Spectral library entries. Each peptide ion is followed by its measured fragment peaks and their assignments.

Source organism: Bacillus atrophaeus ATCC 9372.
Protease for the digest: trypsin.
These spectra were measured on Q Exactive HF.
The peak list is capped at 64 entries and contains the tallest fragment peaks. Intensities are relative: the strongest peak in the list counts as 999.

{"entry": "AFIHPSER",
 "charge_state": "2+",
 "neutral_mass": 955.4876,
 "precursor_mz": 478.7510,
 "masses": [738.3869,661.3887,625.3039,488.2456,472.9107,471.2207,470.2383,469.2580,460.9182,459.8828,443.2293,441.2617,391.1941,384.9407,378.9251,374.6890,370.3967,369.6960,366.9307,364.9368,360.9154,358.6373,358.1408,349.6319,349.1353,348.9233,335.1868,328.4475,313.1557,304.1506,267.1167,266.9279,251.1501,250.0526,235.1195,234.1245,223.1539,219.1122,204.1337,191.1174,175.1188,174.2529,173.1287,166.0610,164.0816,147.1123,136.0755,130.0863,129.1024,120.0811,110.0714,104.0531,86.0969,84.0813,84.0446,75.8945,72.0814,70.0658,67.2847],
 "heights": [107,37,286,999,29,53,31,60,90,42,38,64,40,52,96,28,31,44,199,44,106,27,44,91,102,24,28,28,360,69,39,47,96,27,42,30,49,215,30,261,142,29,50,72,28,44,34,35,111,126,488,41,343,108,33,27,45,53,22],
 "annotation": ["y6+","","y5+","y4+","","y4-NH3+","parent-NH3++","b4+","","","y7++","a4+","y3+","","","","","y6++","","","","","","","","","","","y5++","y5-H2O++","","","internal IH","","internal HP","","internal IH-CO","b2+","","a2+","y1+","","","","","","","","","imm. F","imm. H","","imm. L/I","","imm. E-H2O","","","imm. P",""]}
Reliability: very strong, 99%

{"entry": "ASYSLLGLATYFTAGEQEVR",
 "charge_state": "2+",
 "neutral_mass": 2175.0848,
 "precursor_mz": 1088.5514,
 "masses": [1767.8842,1654.8363,1637.8000,1541.7542,1523.7479,1484.7373,1371.6470,1354.6189,1353.6294,1300.6133,1199.5657,1036.5020,959.4987,889.4341,876.4634,858.4573,805.4520,788.3863,787.4271,717.3486,716.3912,692.3621,675.3409,674.3485,660.3289,656.3387,635.3274,617.3260,606.3604,603.3124,590.3157,572.3078,564.3033,546.2911,537.3344,531.2891,522.2521,504.2429,494.2614,493.2729,486.2325,477.2336,476.2474,466.2986,459.2187,458.2339,451.2181,436.2542,433.2057,424.2533,415.1944,409.1718,391.1580,372.1911,353.2164,346.1757,341.1807,323.1706,320.1221,304.1278,274.1858,254.1480,251.1011,175.1178],
 "heights": [39,322,34,977,87,233,999,91,70,801,477,604,38,304,34,34,74,214,93,272,42,86,44,122,56,36,51,104,34,98,59,70,36,93,68,114,72,164,88,38,138,54,80,57,68,33,37,31,120,35,57,66,140,33,58,59,56,80,44,65,111,39,46,116],
 "annotation": ["","y15+","y15-NH3+","y14+","y14-H2O+","y13+","y12+","y12-NH3+","y12-H2O+","y11+","y10+","y9+","","y8+","","b9-H2O+","b8+","y7+","b8-H2O+","y6+","","b7+","","b7-H2O+","y5+","","","b6-H2O+","","","","","","","","y4+","b5+","b5-H2O+","a5+","","","","","","","","internal SYSL","","","","","b4+","b4-H2O+","","","","","","","b3-H2O+","y2+","","internal SY","y1+"]}
Reliability: very strong, 99%

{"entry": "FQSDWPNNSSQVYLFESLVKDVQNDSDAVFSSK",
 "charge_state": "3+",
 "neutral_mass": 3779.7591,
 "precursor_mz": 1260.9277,
 "masses": [2481.1128,2392.1028,2391.1653,2116.0015,2114.9648,1967.9296,1838.8906,1753.7983,1753.3312,1710.2936,1652.7710,1652.2957,1638.7637,1559.2351,1550.7321,1550.2670,1541.7123,1540.7087,1539.7286,1511.6851,1511.2078,1454.1753,1453.7020,1411.6141,1397.6631,1397.1857,1396.6670,1353.1494,1310.1462,1296.5924,1197.5428,1197.0845,1196.6061,1158.5193,1102.8358,1102.5365,1101.8499,1069.4708,1058.0165,1039.8362,1004.4979,955.4222,840.4002,770.3627,727.3328,710.3123,664.2715,663.3087,647.2479,638.3495,636.2754,619.2541,567.3080,536.2088,478.1909,468.2449,460.1797,417.1906,389.1442,363.1663,331.1234,321.1771,276.1335,259.1078],
 "heights": [71,68,78,73,83,84,122,138,72,96,151,93,126,999,207,86,141,130,208,91,156,94,122,178,115,90,89,81,79,125,125,91,106,105,73,85,94,139,76,104,108,70,207,71,93,83,257,76,122,156,268,89,72,83,230,235,86,79,133,73,112,115,516,122],
 "annotation": ["","","y21+","","","y18+","y17+","","y31++","","","y29++","","y28++","y28-NH3++","y28-H2O++","","","y14+","","","","y26++","y13+","","","y25++","y24++","","y12+","y11+","","","","","","","y10+","y19++","","","y9+","y8+","y14++","","","b5+","","b5-NH3+","y6+","a5+","","y5+","","b4+","y4+","b4-H2O+","","internal SDW","b3+","internal QSD","y3+","b2+","b2-NH3+"]}
Reliability: very strong, 99%

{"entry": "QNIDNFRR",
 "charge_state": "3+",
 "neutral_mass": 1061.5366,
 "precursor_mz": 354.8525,
 "masses": [690.3318,658.3391,575.3034,560.3201,559.3143,551.2539,523.2609,514.7505,473.2294,467.7464,461.2596,459.2296,453.2095,450.7207,450.2244,444.7177,415.7155,410.7241,391.1598,373.0806,359.1733,348.8486,345.6698,345.1761,343.5033,343.1744,338.1844,337.1592,336.6629,316.2034,300.8145,296.6687,294.1436,288.1549,285.0091,261.1548,239.6474,231.1113,226.0818,225.0986,209.0551,200.1389,198.0869,197.1022,183.1126,181.0603,175.1186,166.0856,147.1121,136.0755,129.1019,129.0654,120.0807,112.0870,101.0713,101.0597,91.0578,88.0398,87.0556,87.0445,86.0968,84.0811,84.0448,83.0608],
 "heights": [87,76,67,123,37,36,100,39,80,180,68,123,71,60,38,39,62,400,66,34,68,539,165,128,85,99,73,45,64,40,47,999,260,104,255,47,102,42,109,115,87,57,46,58,87,120,299,46,49,40,188,34,440,134,142,47,117,94,69,41,529,45,557,73],
 "annotation": ["y5-NH3+","","y4-NH3+","","","","","","","y7++","y3-NH3+","y7-NH3++","b4-H2O+","","","b7++","","y6++","","","","parent-H2O+++","y5-NH3++","y5-H2O++","","","b3-H2O+","","","","","y4++","","y4-NH3++","","","y3++","","b2-NH3+","b2-H2O+","","","","","","","y1+","","","","","","imm. F","imm. R-NH3","a1+","","","imm. D","imm. N","","imm. L/I","","imm. Q-NH3",""]}
Reliability: very strong, 99%

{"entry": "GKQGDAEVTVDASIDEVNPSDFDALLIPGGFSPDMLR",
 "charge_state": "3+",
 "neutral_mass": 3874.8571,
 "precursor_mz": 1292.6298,
 "masses": [2050.0105,2048.0222,1872.8573,1828.8535,1758.7942,1757.8367,1715.8374,1714.7871,1660.7570,1659.7230,1642.7875,1615.7578,1613.7965,1601.8036,1508.7334,1486.7567,1426.7019,1416.7634,1415.7834,1372.6423,1371.6649,1371.1687,1344.6478,1316.5941,1314.6179,1302.6854,1288.6034,1258.5984,1249.5807,1229.5817,1207.5735,1207.0905,1206.5715,1189.6024,1171.5607,1100.5059,1077.7191,1076.5175,1059.4994,1037.4489,985.4943,979.4636,973.4719,972.5093,967.4761,922.4435,886.4283,868.4182,860.4057,859.4171,785.3826,747.3091,746.3342,718.3482,712.3174,686.3119,633.2468,631.3192,595.3085,562.2169,538.7620,419.2443,303.4677,300.1187],
 "heights": [17,15,13,50,17,13,30,24,19,17,22,14,15,18,21,34,13,21,33,13,37,15,13,12,17,87,12,20,16,14,39,30,16,147,25,29,12,999,20,13,31,31,18,17,13,14,15,14,27,34,35,21,27,29,12,18,17,22,13,31,43,33,13,13],
 "annotation": ["","y19+","","b18+","","","","b17+","","","","b16+","","y15+","","","","","y13+","","b14+","","y25-NH3++","","","y12+","","b13+","","","","","","y11+","b12+","b11+","","y10+","y10-NH3+","","b10+","y9+","","","b10-H2O+","y8+","b9+","b9-H2O+","","","b8+","","","y6+","","b7+","internal PSDFDA","y5+","y11++","internal PSDFD","y10++","y3+","","internal PSD"]}
Reliability: very strong, 99%